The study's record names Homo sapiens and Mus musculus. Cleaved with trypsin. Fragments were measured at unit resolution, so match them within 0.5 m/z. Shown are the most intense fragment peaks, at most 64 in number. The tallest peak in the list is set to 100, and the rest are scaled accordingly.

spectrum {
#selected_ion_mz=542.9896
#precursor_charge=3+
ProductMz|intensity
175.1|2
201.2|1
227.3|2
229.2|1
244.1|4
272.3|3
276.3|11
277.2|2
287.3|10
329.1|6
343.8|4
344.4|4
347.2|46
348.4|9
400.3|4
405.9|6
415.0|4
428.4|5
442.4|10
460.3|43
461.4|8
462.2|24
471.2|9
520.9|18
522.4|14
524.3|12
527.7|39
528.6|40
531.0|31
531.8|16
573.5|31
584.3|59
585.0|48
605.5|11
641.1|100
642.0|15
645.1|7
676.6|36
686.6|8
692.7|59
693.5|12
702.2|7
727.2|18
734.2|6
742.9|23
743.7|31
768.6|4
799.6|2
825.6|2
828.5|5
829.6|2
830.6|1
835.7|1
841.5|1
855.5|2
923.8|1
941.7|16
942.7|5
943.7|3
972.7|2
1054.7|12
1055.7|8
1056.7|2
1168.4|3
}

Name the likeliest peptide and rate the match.
(+43.01)-VTPTRTEIIILATR (90%)

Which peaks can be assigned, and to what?
276.3 is y2 | 347.2 is y3 | 460.3 is y4 | 573.5 is y5 | 287.3 is y5^2+ | 686.6 is y6 | 343.8 is y6^2+ | 799.6 is y7 | 400.3 is y7^2+ | 692.7 is y12^2+ | 742.9 is y13^2+ | 244.1 is b2 | 442.4 is b4 | 828.5 is b7 | 415.0 is b7^2+ | 941.7 is b8 | 471.2 is b8^2+ | 1054.7 is b9 | 527.7 is b9^2+ | 584.3 is b10^2+ | 641.1 is b11^2+ | 676.6 is b12^2+ | 727.2 is b13^2+ | 734.2 is y13-18^2+ | 405.9 is b7-18^2+ | 462.2 is y12^3+ or b8-18^2+ | 461.4 is y4 isotope | 829.6 is b7 isotope | 942.7 is b8 isotope | 1055.7 is b9 isotope

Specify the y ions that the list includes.
y2, y3, y4, y5, y6, y7, y12 and y13.